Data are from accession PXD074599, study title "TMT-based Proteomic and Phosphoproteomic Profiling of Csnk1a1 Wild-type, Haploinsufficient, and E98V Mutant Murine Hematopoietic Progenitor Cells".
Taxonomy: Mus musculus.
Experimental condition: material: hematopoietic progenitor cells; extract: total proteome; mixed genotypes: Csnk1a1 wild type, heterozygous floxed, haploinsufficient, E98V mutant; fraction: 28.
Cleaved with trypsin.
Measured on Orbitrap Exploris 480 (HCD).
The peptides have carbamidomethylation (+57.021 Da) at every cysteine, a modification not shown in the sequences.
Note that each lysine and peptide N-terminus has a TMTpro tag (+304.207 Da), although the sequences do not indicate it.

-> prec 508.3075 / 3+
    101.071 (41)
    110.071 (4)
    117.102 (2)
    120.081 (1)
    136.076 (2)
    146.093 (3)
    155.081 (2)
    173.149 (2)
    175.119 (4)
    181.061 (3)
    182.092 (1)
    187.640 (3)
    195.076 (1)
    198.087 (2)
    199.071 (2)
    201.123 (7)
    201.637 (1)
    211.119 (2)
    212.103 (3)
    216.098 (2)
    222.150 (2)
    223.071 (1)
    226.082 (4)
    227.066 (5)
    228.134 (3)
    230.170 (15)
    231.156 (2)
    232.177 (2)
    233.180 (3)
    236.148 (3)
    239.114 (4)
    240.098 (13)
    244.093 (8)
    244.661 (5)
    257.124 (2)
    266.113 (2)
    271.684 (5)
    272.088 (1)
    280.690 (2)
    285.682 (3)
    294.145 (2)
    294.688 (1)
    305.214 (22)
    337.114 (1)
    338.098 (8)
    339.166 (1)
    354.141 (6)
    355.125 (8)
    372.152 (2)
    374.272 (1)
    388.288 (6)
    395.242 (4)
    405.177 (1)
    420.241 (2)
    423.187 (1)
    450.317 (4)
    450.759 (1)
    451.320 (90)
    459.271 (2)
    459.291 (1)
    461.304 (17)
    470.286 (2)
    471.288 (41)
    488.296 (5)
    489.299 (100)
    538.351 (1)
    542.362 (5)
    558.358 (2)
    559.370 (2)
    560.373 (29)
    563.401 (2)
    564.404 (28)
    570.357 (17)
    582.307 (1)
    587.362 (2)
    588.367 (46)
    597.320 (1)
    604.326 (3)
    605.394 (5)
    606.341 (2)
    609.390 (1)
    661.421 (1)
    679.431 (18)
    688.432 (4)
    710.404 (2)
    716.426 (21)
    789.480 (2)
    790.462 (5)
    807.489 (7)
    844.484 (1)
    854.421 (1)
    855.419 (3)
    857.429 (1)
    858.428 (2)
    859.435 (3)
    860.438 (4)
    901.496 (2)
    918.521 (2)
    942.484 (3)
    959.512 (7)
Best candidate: PSVQQDIK
Chance of being right: 0.99
Mods: only the fixed ones | Error: -0.3 ppm | Intensity explained: 71% | Bonds covered: 6 of 7 | From protein: Endoplasmic reticulum chaperone BiP (Hspa5, P20029) | Location: 107-114 | Species: Mus musculus | Measured neutral mass: 1521.901 Da | Stretches of unproven order: P1-S2
Peak assignments: [(451.320, "y(1)"), (564.404, "y(2)"), (679.431, "y(3)"), (807.489, "y(4)"), (489.299, "b(2)"), (588.367, "b(3)"), (716.426, "b(4)"), (844.484, "b(5)"), (959.512, "b(6)"), (661.421, "y(3)-H2O"), (789.480, "y(4)-H2O"), (790.462, "y(4)-NH3"), (395.242, "y(4)-H2O^2"), (918.521, "y(5)-NH3"), (459.271, "y(5)-H2O^2"), (471.288, "b(2)-H2O"), (570.357, "b(3)-H2O"), (942.484, "b(6)-NH3"), (374.272, "a(1)"), (461.304, "a(2)"), (560.373, "a(3)"), (688.432, "a(4)"), (216.098, "int(QD-CO)"), (228.134, "int(VQ)"), (244.093, "int(QD)"), (257.124, "int(QQ)"), (372.152, "int(QQD)"), (101.071, "Q immonium"), (305.214, "whole tag")]